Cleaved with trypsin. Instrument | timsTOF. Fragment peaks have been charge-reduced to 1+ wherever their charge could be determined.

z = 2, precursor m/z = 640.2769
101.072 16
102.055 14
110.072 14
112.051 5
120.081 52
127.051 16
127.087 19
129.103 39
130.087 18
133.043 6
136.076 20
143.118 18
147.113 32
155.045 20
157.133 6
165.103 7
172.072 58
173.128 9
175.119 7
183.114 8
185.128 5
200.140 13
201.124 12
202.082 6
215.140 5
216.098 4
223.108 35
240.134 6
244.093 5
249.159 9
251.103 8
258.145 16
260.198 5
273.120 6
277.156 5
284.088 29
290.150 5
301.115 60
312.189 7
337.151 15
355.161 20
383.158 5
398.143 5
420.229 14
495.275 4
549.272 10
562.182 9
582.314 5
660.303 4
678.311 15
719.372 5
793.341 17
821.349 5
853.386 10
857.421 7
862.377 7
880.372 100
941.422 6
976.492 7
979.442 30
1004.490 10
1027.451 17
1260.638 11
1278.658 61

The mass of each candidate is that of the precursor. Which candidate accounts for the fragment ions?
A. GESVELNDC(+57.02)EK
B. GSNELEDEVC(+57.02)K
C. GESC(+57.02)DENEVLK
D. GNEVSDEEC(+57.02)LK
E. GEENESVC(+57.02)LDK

Option D.

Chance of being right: 99%
Peak assignments: 147.11 y1+ | 260.20 y2+ | 420.23 y3+ | 549.27 y4+ | 678.31 y5+ | 793.34 y6+ | 880.37 y7+ | 979.44 y8+ | 172.07 b2+ | 301.12 b3+ | 129.10 y1-H2O+ | 130.09 y1-NH3+ | 660.30 y5-H2O+ | 155.05 b2-NH3+ | 284.09 b3-NH3+ | 383.16 b4-NH3+ | 273.12 a3+ | 216.10 int NE-CO | 244.09 int NE | 102.06 immonium E | 133.04 immonium C(cam)